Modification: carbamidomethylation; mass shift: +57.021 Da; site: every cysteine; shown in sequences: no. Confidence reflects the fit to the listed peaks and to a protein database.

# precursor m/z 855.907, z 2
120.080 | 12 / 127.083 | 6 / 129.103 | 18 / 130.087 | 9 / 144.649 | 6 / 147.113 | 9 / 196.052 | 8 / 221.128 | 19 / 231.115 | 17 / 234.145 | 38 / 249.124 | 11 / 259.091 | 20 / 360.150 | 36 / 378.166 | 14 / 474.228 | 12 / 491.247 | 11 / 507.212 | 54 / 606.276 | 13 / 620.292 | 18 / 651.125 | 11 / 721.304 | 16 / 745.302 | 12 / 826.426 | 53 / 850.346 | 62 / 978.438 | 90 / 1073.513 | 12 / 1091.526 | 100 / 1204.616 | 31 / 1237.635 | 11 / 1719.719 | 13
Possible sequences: {"FTEEILKEDDQESK": "99%"}
Modified residues: none | Molecular formula: C73H115N17O30 | Theoretical neutral mass: 1709.7996 Da | Explained intensity: 79% | Cleavages seen: 11 of 13 | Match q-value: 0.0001 | Source protein: Small subunit processome component 20 homolog (LOC113494703, A0A7E5VKX4) | Residues: 297-310 | Order not shown by the fragments: F1-T2, Q11-E12
Identified fragments:
| m/z | ion |
|---|---|
| 1091.526 | y9 |
| 978.438 | y8 |
| 850.346 | y7 |
| 507.212 | b4 |
| 234.145 | y2 |
| 1204.616 | y10 |
| 259.091 | internal EE |
| 221.128 | a2 |
| 129.103 | y1-H2O |
| 620.292 | b5 |
| 231.115 | b2-H2O |
| 721.304 | y6 |
| 378.166 | b3 |
| 606.276 | y5 |
| 474.228 | y4-NH3 |
| 1073.513 | y9-H2O |
| 120.080 | Imm-F |
| 249.124 | b2 |
| 491.247 | y4 |
| 147.113 | y1 |
| 130.087 | y1-NH3 |

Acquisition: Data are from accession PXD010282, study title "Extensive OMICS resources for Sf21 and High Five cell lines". Organisms in this study: Spodoptera frugiperda and Trichoplusia ni. Recorded for this sample: strain: High Five; material: cells; extract: tryptic peptides, high pH reversed-phase prefractionated; method: MaxQuant Andromeda peak list, HCD FTMS. The protein sample was treated with trypsin for digestion. Peaks come from MaxQuant's processed lists, in which most multiply charged fragments are given as 1+.